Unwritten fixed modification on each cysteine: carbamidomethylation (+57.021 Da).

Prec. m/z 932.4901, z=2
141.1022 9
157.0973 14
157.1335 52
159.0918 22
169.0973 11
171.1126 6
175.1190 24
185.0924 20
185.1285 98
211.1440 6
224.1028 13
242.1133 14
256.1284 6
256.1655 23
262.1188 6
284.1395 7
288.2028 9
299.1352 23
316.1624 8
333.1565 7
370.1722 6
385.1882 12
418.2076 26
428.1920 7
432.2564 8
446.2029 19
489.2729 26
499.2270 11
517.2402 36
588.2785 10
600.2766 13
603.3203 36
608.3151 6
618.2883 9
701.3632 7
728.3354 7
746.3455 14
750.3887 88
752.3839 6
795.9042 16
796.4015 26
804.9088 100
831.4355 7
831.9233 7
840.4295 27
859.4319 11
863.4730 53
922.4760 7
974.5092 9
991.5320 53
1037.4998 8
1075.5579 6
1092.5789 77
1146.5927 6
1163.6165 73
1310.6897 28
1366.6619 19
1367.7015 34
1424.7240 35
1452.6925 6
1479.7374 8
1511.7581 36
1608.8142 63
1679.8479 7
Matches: {"ALAPSGGFATQIFNGGSLR": "99%"}
Elemental formula: C83H130N24O25; Mass error: +0.9 ppm; Matched intensity: 83%; Backbone bonds with an ion: 16 of 18; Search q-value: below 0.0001; Protein match: TonB-dependent receptor (MXAN_4746, Q1D365); Location: 704-722; Order not fixed by the main ion series: A1-L2, G16-S17
Fragment annotation: internal AP-CO at 141.1022, internal PS-CO at 157.0973, a2 at 157.1335, internal AP at 169.0973, y1 at 175.1190, internal PS at 185.0924, b2 at 185.1285, internal PSG-H2O at 224.1028, internal PSG at 242.1133, internal APS at 256.1284, b3 at 256.1655, internal FN at 262.1188, y2 at 288.2028, internal PSGG at 299.1352, internal GGFA at 333.1565, y4 at 432.2564, internal PSGGF at 446.2029, y5 at 489.2729, internal PSGGFA at 517.2402, y6 at 603.3203, b8 at 701.3632, y7 at 750.3887, y16-H2O++ at 795.9042, y16-NH3++ at 796.4015, y16++ at 804.9088, y17++ at 840.4295, y8 at 863.4730, y9-NH3 at 974.5092, y9 at 991.5320, y10-NH3 at 1075.5579, y10 at 1092.5789, y11-NH3 at 1146.5927, y11 at 1163.6165, y12 at 1310.6897, y13 at 1367.7015, y14 at 1424.7240, y15 at 1511.7581, y16 at 1608.8142, y17 at 1679.8479

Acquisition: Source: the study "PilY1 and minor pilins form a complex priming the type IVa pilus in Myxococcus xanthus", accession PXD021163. The sample originates from Myxococcus xanthus DK 1622. The protease used was trypsin. MS used: Q Exactive.